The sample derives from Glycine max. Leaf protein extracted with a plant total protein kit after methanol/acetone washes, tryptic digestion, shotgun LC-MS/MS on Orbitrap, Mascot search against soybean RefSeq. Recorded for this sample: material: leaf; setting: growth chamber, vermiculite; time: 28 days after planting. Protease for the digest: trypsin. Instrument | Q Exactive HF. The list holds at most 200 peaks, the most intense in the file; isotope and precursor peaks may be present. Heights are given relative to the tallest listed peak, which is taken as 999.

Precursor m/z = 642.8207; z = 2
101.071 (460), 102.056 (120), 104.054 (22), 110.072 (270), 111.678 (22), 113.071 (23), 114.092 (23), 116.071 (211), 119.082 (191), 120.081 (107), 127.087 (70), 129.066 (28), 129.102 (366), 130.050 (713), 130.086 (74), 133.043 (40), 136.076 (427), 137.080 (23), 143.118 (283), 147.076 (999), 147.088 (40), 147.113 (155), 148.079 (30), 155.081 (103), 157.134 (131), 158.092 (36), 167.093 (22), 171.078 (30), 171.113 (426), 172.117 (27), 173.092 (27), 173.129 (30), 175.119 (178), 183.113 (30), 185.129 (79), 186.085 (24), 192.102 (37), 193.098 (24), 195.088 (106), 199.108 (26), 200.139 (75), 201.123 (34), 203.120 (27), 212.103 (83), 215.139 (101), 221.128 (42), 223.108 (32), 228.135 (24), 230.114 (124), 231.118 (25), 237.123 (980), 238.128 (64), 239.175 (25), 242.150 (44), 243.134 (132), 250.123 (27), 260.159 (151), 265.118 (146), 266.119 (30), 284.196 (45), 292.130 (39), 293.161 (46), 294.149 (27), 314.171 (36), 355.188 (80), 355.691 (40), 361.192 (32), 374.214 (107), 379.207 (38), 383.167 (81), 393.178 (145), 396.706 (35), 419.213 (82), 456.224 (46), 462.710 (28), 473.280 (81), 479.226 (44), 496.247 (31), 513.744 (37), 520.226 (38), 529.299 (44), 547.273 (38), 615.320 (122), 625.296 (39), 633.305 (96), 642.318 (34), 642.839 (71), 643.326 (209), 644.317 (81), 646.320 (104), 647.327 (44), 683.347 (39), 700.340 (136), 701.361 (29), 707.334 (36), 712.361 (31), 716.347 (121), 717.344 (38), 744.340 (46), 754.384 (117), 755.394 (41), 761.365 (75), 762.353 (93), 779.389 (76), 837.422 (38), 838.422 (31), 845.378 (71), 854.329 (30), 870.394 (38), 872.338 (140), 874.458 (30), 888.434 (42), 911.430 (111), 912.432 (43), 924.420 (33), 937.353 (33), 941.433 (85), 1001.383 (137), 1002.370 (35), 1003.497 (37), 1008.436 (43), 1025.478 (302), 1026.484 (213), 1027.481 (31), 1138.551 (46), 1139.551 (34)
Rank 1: TYQLHGPNNLQ, confident, 99%
Matched intensity: 51%; Bond coverage: 7 of 10; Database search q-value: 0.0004; Residues the ladder does not order: T1-Y2, H5-G6, P7-N8
Peak annotations:
* 101.071 = immonium Q
* 110.072 = immonium H
* 127.087 = internal GP-CO
* 129.066 = y1-H2O
* 130.050 = y1-NH3
* 136.076 = immonium Y
* 137.080 = immonium Y 13C
* 147.076 = y1
* 148.079 = y1 13C
* 155.081 = internal GP
* 167.093 = internal HG-CO
* 195.088 = internal HG
* 200.139 = internal NL-CO
* 212.103 = internal PN
* 228.135 = internal NL
* 237.123 = a2
* 238.128 = a2 13C
* 242.150 = y2-H2O
* 243.134 = y2-NH3
* 260.159 = y2
* 265.118 = b2
* 266.119 = b2 13C
* 292.130 = internal YQ
* 379.207 = internal QLH
* 383.167 = internal GPNN
* 393.178 = b3
* 456.224 = b8++
* 625.296 = y6-NH3
* 700.340 = b6
* 762.353 = y7-NH3
* 779.389 = y7
* 911.430 = b8
* 912.432 = b8 13C
* 1003.497 = y9-NH3
* 1008.436 = b9-NH3
* 1025.478 = b9
* 1026.484 = b9 13C
* 1027.481 = b9 13C2
* 1138.551 = b10
* 1139.551 = b10 13C